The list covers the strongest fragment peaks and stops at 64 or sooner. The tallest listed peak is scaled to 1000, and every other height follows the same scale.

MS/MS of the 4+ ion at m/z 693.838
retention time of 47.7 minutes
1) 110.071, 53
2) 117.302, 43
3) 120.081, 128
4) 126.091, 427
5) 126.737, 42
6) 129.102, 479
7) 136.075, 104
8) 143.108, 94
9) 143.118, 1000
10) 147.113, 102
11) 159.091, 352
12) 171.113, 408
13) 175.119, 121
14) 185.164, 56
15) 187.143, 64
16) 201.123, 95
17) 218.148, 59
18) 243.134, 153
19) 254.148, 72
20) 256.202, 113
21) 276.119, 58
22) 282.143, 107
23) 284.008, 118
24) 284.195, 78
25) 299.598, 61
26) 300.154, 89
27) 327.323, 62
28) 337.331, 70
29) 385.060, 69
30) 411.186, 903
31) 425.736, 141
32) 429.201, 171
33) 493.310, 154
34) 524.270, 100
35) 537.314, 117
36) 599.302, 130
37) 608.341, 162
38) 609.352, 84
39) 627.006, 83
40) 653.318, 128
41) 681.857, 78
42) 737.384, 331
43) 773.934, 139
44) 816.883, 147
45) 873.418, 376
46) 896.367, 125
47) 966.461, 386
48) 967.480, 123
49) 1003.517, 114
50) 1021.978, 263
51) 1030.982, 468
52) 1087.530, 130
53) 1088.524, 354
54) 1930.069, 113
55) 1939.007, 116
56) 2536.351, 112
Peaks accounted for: 147.113 [y1 +K], 218.148 [y2 +A], 493.310 [y4 +FK], 608.341 [y5 +D], 737.384 [y6 +E], 425.736 [y7^2+ +I], 816.883 [y14^2+], 873.418 [y15^2+ +L], 966.461 [y16^2+ +W], 1030.982 [y17^2+ +E], 1087.530 [y18^2+ +I], 171.113 [b2 +AV], 300.154 [b3 +E], 429.201 [b4 +E], 599.302 [b5 +K[Acetyl]], 129.102 [y1-18], 201.123 [y2-17], 1021.978 [y17-18^2+], 282.143 [b3-18], 411.186 [b4-18], 143.118 [a2], 243.134 [IE internal], 256.202 [K[Acetyl]I-28 internal], 284.195 [K[Acetyl]I internal], 110.071 [immonium H], 120.081 [immonium F], 126.091 [immonium K(ac)-17], 159.091 [immonium W]
Matches:
1. AVEEK[Acetyl]IEWLESHQDADIEDFKAK (prob. 98%)
Formula: C123H186N30O43
Intensity explained: 72%
Taxon: Homo sapiens
Residues the ladder does not order: A1-V2, E10-D16, F20-K21

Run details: The sample originates from Homo sapiens. Cleaved with trypsin. Fragmentation was done with HCD.